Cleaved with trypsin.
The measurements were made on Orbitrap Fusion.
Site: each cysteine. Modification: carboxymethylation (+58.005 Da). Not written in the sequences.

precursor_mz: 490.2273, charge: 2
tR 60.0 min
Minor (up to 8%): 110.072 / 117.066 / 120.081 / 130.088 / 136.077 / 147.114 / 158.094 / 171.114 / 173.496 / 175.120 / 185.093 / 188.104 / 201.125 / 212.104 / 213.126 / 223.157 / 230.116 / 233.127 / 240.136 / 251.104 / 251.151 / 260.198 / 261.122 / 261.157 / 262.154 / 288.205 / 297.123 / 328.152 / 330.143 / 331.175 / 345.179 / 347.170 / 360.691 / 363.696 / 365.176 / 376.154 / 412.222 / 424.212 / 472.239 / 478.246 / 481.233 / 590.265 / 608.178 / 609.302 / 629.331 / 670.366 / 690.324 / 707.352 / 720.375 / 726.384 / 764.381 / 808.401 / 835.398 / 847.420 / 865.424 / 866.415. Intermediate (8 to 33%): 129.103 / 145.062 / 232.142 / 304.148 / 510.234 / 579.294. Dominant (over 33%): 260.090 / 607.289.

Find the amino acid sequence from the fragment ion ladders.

The precursor's neutral mass is 978.440 Da, given m/z 490.2273 and charge 2+.

y series from the C-terminal end, starting value H2O + H+ (19.018):
y1 175.120: +156.102 = R
y2 232.142: +57.022 = G
y3 347.170: +115.028 = D
y4 510.234: +163.064 = Y
y5 607.289: +97.055 = P
y6 720.375: +113.086 = L/I
y7 835.398: +115.023 = D
From the last y ion up to MH+: 144.05 = a gap, perhaps G + S

b series from the N-terminal end, starting value H+ (1.007):
b2 145.062: +144.055 = a gap, perhaps G + S
b3 260.090: +115.028 = D

What the steps support is <144.055>DLPYDGR; they leave the rest open. Any L could be I.

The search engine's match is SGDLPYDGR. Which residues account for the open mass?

SG accounts for the 144.055 gap (calc. 144.053).
Total: 978.441 Da calculated, 978.440 Da from the precursor.

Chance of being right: 0.99
Fragment annotation:
y1: 175.120
y2: 232.142
y3: 347.170
y4: 510.234
y5: 607.289
y5^2+: 304.148
y6: 720.375
y6^2+: 360.691
y7: 835.398
b2: 145.062
b3: 260.090
y1-NH3: 158.094
y3-NH3: 330.143
y5-NH3: 590.265
a2: 117.066
internal PYD: 376.154
Y immonium: 136.077